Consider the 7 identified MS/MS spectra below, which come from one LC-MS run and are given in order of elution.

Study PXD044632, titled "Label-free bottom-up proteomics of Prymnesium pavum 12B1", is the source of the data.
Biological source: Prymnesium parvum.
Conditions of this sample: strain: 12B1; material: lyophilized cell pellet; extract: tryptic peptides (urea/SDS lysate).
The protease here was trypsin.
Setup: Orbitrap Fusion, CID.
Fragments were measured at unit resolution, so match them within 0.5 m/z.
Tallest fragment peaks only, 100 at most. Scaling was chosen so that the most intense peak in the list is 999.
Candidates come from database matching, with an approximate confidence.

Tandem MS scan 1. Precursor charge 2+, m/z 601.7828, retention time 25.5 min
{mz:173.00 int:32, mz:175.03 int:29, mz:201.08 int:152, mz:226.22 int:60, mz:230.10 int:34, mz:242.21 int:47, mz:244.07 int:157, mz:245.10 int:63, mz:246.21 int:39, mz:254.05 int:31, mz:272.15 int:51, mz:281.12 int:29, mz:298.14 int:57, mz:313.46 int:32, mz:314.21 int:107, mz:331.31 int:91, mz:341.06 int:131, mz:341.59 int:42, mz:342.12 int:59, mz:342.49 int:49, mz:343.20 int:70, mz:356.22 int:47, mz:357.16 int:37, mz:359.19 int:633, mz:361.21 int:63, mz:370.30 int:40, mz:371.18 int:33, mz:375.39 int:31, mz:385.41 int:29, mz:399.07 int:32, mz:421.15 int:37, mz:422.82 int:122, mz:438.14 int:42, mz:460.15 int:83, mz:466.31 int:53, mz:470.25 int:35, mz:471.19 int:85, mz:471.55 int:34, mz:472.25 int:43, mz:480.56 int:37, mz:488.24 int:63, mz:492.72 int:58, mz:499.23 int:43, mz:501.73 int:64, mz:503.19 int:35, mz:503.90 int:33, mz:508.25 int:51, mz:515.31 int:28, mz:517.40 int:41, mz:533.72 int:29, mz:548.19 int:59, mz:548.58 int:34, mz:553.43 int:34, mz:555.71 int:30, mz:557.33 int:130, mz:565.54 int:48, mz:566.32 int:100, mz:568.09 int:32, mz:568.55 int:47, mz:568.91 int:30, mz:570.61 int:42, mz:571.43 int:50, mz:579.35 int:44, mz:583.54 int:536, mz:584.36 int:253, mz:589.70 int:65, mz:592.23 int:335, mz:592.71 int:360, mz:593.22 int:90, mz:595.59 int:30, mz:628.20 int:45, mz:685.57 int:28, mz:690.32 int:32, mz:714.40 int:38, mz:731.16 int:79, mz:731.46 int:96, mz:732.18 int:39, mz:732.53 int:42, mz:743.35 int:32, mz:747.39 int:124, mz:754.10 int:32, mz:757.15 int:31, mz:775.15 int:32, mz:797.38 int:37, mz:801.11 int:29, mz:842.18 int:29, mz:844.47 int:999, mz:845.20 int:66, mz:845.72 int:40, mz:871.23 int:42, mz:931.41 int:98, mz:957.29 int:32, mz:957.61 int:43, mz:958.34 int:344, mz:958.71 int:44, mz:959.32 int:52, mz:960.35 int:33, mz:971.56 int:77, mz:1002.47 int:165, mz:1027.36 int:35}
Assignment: AEASPGTEVEGR - firm, 99%
Calculated monoisotopic mass: 1201.5575 Da; Explained intensity: 44%
Peak labels: 173.00 (a2), 201.08 (b2), 244.07 (a3), 254.05 (b3-H2O), 272.15 (b3), 331.31 (a4), 341.06 (b4-H2O), 343.20 (y3-H2O), 359.19 (b4), 361.21 (y3), 422.82 (y8^2), 438.14 (b5-H2O), 460.15 (y4), 557.33 (y11-H2O^2), 566.32 (y11^2), 592.71 (precursor-H2O^2), 690.32 (y6), 743.35 (b8), 747.39 (y7), 844.47 (y8), 931.41 (y9), 1002.47 (y10)

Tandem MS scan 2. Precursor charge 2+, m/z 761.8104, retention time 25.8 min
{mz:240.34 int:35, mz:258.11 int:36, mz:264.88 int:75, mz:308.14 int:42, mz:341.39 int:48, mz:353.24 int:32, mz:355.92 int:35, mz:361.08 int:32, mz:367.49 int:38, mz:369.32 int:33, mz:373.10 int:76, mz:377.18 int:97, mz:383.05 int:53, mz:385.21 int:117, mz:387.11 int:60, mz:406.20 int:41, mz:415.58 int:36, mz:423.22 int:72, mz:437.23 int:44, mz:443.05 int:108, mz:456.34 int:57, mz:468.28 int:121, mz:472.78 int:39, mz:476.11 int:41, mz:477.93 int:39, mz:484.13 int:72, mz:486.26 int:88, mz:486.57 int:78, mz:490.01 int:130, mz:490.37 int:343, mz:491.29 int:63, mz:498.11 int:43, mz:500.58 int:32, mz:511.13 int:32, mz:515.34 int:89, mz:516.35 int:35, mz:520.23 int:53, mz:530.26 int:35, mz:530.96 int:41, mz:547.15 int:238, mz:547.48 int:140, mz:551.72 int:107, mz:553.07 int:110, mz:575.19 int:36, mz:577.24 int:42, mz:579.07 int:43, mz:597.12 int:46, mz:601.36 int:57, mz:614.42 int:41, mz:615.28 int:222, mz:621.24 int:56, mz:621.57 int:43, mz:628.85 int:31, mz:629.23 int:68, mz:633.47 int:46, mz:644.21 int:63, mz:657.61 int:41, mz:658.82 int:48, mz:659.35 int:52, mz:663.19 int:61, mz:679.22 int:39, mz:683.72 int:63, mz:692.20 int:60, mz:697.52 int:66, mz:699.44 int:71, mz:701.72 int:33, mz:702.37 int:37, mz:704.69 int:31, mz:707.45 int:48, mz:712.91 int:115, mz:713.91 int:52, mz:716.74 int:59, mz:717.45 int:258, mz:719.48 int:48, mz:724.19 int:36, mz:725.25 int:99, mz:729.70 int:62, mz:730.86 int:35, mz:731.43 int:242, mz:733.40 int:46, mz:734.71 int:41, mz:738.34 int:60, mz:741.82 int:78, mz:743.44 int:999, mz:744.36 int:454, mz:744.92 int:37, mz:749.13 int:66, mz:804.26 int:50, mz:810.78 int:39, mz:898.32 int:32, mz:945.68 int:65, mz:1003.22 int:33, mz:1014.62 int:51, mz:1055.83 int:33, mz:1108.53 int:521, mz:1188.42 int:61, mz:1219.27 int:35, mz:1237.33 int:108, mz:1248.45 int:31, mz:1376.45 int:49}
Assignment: GVEEPENM[Oxidation]TDEEK - good, 90%
Calculated monoisotopic mass: 1521.6141 Da; Explained intensity: 10%
Peak labels: 520.23 (y4), 621.24 (y5), 738.34 (b7-NH3), 1108.53 (y9), 1237.33 (y10), 1376.45 (b12)

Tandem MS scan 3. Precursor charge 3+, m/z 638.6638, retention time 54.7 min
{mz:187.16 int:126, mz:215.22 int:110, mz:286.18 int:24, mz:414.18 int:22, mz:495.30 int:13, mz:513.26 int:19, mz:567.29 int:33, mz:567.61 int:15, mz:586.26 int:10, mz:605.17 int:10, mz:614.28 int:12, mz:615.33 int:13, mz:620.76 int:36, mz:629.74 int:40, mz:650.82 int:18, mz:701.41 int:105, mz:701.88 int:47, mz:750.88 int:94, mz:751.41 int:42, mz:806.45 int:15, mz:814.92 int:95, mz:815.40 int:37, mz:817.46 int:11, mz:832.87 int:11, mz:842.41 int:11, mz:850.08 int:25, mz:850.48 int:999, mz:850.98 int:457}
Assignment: TIAQVTADSIDESNPPKK - good, 90%
Calculated monoisotopic mass: 1912.9742 Da; Explained intensity: 67%
Peak labels: 187.16 (a2), 215.22 (b2), 286.18 (b3), 414.18 (b4), 513.26 (b5), 567.29 (y16^3), 614.28 (b6), 701.41 (y13^2), 750.88 (y14^2), 814.92 (y15^2), 850.48 (y16^2)

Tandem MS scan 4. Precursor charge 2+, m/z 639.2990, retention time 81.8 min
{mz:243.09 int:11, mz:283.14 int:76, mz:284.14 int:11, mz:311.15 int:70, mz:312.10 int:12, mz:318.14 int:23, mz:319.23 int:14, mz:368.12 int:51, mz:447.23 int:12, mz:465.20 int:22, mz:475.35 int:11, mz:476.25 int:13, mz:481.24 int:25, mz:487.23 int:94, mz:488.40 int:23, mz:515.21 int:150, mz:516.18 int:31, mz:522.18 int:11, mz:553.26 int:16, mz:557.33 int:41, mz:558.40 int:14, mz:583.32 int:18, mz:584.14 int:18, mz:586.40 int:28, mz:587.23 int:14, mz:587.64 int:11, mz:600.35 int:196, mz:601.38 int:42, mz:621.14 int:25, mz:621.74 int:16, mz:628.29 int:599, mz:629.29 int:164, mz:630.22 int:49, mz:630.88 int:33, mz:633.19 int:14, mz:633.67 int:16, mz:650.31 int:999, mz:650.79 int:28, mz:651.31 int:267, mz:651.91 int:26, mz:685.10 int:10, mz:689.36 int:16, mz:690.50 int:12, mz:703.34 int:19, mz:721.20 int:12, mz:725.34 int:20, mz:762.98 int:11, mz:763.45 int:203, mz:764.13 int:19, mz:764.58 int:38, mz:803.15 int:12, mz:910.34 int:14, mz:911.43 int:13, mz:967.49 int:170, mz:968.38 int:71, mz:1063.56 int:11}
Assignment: FYGFIPGM[Oxidation]SSR - firm, 99%
Calculated monoisotopic mass: 1276.5910 Da; Explained intensity: 73%
Peak labels: 283.14 (a2), 311.15 (b2), 368.12 (b3), 487.23 (a4), 515.21 (b4), 516.18 (b4 isotope), 600.35 (a5), 628.29 (b5), 629.29 (b5 isotope), 650.31 (y6), 763.45 (y7), 967.49 (y9), 968.38 (y9 isotope)

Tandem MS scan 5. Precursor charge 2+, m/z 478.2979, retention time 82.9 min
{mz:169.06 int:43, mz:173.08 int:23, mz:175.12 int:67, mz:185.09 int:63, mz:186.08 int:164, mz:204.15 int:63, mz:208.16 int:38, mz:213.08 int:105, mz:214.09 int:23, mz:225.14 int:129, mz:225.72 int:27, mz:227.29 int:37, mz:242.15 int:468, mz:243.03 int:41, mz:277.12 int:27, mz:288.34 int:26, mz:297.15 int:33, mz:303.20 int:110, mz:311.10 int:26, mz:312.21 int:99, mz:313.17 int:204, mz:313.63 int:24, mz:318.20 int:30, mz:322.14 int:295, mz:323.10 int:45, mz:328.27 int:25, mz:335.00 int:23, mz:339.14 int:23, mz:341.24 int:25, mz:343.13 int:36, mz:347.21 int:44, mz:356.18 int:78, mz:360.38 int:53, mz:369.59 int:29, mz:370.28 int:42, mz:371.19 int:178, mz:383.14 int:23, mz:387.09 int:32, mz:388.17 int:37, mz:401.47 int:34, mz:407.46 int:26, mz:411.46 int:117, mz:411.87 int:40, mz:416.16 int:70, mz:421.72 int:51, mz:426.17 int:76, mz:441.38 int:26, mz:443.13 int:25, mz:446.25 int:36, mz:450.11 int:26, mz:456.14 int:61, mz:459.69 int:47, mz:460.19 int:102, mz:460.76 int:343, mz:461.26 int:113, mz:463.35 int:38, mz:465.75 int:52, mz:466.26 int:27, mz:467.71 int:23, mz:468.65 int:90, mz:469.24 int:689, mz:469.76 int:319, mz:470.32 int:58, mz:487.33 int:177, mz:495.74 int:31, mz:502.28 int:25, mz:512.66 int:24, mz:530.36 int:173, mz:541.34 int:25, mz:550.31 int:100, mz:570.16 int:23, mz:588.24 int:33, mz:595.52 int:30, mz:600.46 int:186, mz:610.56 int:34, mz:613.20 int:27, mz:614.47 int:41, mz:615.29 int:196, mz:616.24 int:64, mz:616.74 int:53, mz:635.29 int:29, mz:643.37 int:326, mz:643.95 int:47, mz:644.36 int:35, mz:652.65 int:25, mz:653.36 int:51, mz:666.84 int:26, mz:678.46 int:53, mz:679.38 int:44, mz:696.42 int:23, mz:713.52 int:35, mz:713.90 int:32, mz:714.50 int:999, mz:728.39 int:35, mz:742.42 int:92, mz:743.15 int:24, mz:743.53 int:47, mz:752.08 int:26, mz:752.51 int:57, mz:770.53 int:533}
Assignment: GQGLLAIVGK - firm, 99%
Calculated monoisotopic mass: 954.5862 Da; Explained intensity: 21%
Peak labels: 169.06 (b2-NH3), 186.08 (b2), 204.15 (y2), 225.14 (b3-H2O), 303.20 (y3), 339.14 (b4-NH3), 356.18 (b4), 469.76 (precursor-H2O^2), 487.33 (y5), 600.46 (y6), 653.36 (b7), 713.52 (y7), 770.53 (y8)

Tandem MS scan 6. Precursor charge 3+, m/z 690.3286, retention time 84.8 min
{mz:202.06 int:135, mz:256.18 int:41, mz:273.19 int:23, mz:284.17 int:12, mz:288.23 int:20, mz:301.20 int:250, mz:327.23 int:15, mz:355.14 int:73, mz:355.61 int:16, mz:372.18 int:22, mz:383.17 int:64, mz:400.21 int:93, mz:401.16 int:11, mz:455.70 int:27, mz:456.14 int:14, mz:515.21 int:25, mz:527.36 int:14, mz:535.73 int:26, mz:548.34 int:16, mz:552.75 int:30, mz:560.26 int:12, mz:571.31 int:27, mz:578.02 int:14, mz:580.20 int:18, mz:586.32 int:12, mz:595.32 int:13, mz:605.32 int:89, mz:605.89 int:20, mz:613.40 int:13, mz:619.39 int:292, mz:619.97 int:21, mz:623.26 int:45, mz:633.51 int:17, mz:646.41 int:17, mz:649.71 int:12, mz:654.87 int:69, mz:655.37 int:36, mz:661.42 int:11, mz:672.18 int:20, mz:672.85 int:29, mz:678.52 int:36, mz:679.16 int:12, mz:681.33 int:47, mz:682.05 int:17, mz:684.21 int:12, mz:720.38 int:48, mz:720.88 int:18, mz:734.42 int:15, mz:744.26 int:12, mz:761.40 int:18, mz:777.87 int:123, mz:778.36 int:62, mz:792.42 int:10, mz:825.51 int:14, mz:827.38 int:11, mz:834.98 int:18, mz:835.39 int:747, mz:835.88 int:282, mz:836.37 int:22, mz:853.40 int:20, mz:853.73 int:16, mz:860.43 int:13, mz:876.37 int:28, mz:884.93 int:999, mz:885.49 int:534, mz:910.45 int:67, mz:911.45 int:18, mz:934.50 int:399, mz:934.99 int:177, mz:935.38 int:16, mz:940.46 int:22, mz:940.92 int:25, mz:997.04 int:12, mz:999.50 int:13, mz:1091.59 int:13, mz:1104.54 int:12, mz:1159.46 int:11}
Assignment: SNVVDDMVNSNSIMYKPR - good, 90%
Calculated monoisotopic mass: 2067.9718 Da; Explained intensity: 53%
Peak labels: 202.06 (b2), 273.19 (a3), 301.20 (b3), 400.21 (y3 or b4), 515.21 (b5), 605.32 (y10^2), 654.87 (y11^2), 720.38 (y12^2), 777.87 (y13^2), 835.39 (y14^2 or b15^2), 884.93 (y15^2), 934.50 (y16^2)

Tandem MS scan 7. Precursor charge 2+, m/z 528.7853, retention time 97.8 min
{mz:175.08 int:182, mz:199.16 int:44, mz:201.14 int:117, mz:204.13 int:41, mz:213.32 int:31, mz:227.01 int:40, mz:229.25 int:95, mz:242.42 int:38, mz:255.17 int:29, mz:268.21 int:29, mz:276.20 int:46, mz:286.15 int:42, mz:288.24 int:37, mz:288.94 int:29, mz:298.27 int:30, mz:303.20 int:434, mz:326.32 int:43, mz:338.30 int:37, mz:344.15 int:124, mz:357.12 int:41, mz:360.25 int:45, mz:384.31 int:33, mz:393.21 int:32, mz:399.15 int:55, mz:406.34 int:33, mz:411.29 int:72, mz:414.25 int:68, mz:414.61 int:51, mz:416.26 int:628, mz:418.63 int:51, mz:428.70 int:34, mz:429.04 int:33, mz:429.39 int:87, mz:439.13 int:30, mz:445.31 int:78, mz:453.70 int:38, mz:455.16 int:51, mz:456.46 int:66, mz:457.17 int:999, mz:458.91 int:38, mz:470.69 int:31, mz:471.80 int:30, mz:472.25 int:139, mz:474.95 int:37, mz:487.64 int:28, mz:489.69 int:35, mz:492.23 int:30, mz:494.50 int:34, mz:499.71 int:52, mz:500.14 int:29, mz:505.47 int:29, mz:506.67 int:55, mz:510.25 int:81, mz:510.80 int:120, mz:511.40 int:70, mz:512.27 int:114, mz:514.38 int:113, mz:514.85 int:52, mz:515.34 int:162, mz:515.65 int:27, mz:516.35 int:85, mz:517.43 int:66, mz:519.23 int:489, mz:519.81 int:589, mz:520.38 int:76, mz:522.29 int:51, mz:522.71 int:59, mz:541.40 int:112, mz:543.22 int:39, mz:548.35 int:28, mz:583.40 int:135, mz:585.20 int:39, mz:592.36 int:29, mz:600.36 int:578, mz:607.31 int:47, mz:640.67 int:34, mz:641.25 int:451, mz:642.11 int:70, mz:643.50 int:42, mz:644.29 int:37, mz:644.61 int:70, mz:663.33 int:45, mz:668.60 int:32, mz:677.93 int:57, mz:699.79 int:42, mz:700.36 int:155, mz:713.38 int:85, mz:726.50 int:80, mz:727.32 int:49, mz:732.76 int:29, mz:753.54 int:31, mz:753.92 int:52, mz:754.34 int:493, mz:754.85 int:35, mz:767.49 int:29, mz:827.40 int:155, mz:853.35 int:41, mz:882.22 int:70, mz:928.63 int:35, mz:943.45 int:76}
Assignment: [Acetyl]-ADDLALLQR - firm, 99%
Calculated monoisotopic mass: 1055.5611 Da; Explained intensity: 54%
Peak labels: 175.08 (y1), 201.14 (a2), 286.15 (y2-NH3), 303.20 (y2), 344.15 (b3), 416.26 (y3), 439.13 (b4-H2O), 457.17 (b4), 472.25 (y8^2), 510.25 (b5-H2O), 512.27 (y4-NH3), 519.81 (precursor-H2O^2), 583.40 (y5-NH3), 600.36 (y5), 641.25 (b6), 642.11 (b6 isotope), 713.38 (y6), 754.34 (b7), 943.45 (y8)